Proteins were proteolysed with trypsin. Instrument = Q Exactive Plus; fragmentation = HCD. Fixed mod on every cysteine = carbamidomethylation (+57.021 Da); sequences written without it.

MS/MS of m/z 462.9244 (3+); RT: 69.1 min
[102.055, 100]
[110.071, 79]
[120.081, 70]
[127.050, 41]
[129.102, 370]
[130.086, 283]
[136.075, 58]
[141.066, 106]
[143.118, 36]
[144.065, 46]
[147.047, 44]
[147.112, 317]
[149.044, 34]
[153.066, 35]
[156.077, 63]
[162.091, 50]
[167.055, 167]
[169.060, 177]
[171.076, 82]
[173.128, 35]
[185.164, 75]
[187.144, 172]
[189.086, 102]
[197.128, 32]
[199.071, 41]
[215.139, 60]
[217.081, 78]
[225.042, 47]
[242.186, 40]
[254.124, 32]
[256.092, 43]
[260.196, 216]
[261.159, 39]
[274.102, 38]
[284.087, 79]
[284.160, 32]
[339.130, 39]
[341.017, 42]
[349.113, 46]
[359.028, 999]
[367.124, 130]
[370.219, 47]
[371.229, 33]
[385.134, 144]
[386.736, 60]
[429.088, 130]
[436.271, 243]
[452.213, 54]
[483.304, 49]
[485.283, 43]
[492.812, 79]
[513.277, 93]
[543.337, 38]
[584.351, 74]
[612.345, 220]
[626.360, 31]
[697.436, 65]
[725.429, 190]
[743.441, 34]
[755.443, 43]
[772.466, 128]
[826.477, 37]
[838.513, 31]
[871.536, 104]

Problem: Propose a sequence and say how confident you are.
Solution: EGDTLVNRIELK (99%)

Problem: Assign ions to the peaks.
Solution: a1 = 102.06, y1-18 = 129.10, y1-17 = 130.09, y1 = 147.11, b2-18 = 169.06, y2-18 = 242.19, y2 = 260.20, a3 = 274.10, b3-18 = 284.09, internal VNR = 370.22, y3-18 = 371.23, b4-18 = 385.13, y6(2+) = 386.74, y7(2+) = 436.27, internal LVNR = 483.30, y8(2+) = 492.81, internal NRIE = 513.28, y9(2+) = 543.34, y6-17 = 755.44, y6 = 772.47, y7 = 871.54

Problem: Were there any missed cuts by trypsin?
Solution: 1, located after R8.

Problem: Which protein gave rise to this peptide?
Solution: Green fluorescent protein (GFP, P42212, Aequorea victoria), residues 115 to 126.

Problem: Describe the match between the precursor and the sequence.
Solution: Taking 462.9244 as the calculated m/z, the error equals -0.1 ppm.